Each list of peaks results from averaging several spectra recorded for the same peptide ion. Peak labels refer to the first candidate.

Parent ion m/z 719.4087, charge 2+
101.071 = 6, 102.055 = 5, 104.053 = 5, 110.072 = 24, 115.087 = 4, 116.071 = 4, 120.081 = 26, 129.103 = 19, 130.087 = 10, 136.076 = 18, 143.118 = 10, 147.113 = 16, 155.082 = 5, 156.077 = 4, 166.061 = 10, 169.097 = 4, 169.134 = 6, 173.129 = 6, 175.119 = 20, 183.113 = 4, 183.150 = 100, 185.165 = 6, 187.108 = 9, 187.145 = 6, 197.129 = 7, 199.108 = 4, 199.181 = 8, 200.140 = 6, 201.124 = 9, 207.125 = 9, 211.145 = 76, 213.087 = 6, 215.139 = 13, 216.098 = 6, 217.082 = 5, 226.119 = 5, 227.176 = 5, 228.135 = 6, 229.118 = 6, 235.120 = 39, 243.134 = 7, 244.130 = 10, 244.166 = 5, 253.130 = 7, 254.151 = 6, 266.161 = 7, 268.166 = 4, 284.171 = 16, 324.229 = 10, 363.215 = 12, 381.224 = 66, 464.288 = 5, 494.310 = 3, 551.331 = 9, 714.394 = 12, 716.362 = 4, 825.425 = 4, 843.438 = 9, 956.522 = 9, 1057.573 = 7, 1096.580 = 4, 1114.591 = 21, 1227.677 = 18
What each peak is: 102.055 is imm E, 110.072 is imm H, 129.103 is y1-H2O, 130.087 is y1-NH3, 136.076 is imm Y, 147.113 is y1, 183.150 is a2, 187.145 is internal TL-CO, 197.129 is internal TL-H2O, 199.181 is internal LL-CO, 207.125 is internal PH-CO, 211.145 is b2, 215.139 is internal TL, 227.176 is internal LL, 235.120 is internal PH, 243.134 is internal LE, 266.161 is y2-H2O, 268.166 is internal GLP, 284.171 is y2, 324.229 is b3, 363.215 is y3-H2O, 381.224 is y3, 464.288 is b5-H2O, 494.310 is y4, 551.331 is y5, 714.394 is y6, 825.425 is y7-H2O, 843.438 is y7, 956.522 is y8, 1096.580 is y10-H2O, 1114.591 is y10, 1227.677 is y11
Candidates: {"PLLGTLEYGLPHK": 0.99}
Modified residues: none
Formula: C68H108N16O18
Calculated monoisotopic mass: 1436.8028 Da
Backbone bonds with an ion: 10 of 12
Source protein: Mannitol-1-phosphate 5-dehydrogenase (mtlD, P09424)
Protein positions: 310-322

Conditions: Origin (species): Escherichia coli. Peptide fragmentation: HCD.